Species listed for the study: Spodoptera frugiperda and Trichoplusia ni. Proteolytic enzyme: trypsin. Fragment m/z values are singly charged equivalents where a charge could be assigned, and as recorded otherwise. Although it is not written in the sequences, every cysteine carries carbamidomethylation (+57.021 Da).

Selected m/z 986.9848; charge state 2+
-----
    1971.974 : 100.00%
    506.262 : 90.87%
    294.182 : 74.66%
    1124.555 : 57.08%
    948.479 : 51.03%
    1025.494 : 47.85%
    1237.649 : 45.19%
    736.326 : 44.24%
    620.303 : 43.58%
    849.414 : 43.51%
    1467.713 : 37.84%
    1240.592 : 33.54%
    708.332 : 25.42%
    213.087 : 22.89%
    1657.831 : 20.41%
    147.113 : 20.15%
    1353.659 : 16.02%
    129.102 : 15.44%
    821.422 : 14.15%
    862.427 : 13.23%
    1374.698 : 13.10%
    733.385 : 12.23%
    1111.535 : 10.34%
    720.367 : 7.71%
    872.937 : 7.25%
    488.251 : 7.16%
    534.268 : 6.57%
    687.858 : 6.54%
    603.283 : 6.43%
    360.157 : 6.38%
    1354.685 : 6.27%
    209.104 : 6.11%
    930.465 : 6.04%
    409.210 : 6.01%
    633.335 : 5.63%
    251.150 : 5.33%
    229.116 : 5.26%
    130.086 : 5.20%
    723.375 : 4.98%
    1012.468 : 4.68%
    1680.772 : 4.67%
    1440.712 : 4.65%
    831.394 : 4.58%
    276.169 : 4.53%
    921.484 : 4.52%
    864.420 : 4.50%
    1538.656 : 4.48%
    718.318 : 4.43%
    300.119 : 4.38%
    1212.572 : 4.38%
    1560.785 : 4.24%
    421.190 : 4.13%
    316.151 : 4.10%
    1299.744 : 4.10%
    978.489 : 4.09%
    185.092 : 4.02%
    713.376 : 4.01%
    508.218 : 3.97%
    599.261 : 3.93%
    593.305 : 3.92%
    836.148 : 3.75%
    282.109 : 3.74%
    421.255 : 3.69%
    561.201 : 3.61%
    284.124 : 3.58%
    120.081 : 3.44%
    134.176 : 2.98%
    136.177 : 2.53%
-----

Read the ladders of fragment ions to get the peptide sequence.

Precursor neutral mass is 1971.955 Da (m/z 986.9848, charge state 2+).

y ladder as read from the C-terminus, with water plus a proton (19.018) as the base:
y1 147.113: +128.095 = K
y2 294.182: +147.069 = F
y3 409.210: +115.028 = D
y4 506.262: +97.052 = P
y5 620.303: +114.041 = N
y6 733.385: +113.082 = L/I
y7 862.427: +129.042 = E
y8 1025.494: +163.067 = Y
y9 1124.555: +99.061 = V
y10 1237.649: +113.094 = L/I
y11 1374.698: +137.049 = H
y? 1657.831: +283.133 = a gap that could be P + W
The whole peptide (MH+) lies 315.13 above the last y ion, matching a gap that could be E + W

The b series goes from the N-terminus, and its starting value is a proton (1.007):
b2 229.116: +228.109 = a gap that could be D + L/I, or E + V, or M + P
b3 316.151: +87.035 = S
b? 599.261: +283.110 = a stretch of undetermined residues
b? 736.326: +137.065 = H
b? 849.414: +113.088 = L/I
b? 948.479: +99.065 = V
b? 1111.535: +163.056 = Y
b? 1240.592: +129.057 = E
b? 1353.659: +113.067 = L/I
b? 1467.713: +114.054 = N

From these steps alone: [228.109]S[283.110]HLVYELNPDFK. I and L are not distinguished.

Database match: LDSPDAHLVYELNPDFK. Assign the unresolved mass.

228.109 = LD (calculated 228.111)
283.110 = PDA (calculated 283.117)
Calculated mass 1971.958 Da; observed 1971.955 Da.

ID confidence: high, 99%
Peak labels:
147.113	y1+
294.182	y2+
409.210	y3+
506.262	y4+
620.303	y5+
733.385	y6+
862.427	y7+
1025.494	y8+
1124.555	y9+
1237.649	y10+
1374.698	y11+
687.858	y11++
723.375	y12++
1560.785	y13+
1657.831	y14+
872.937	y15++
229.116	b2+
316.151	b3+
599.261	b6+
736.326	b7+
849.414	b8+
948.479	b9+
1111.535	b10+
1240.592	b11+
1353.659	b12+
1467.713	b13+
129.102	y1-H2O+
130.086	y1-NH3+
276.169	y2-H2O+
488.251	y4-H2O+
603.283	y5-NH3+
864.420	y15-NH3++
718.318	b7-H2O+
831.394	b8-H2O+
930.465	b9-H2O+
708.332	a7+
978.489	precursor-NH3++
185.092	SP internal
209.104	AH internal
213.087	PD internal
251.150	HL internal
282.109	DSP-H2O internal
284.124	PDA internal
300.119	DSP internal
360.157	PDF internal
421.255	AHLV internal
534.268	PDAHL internal
633.335	PDAHLV internal
120.081	Imm-F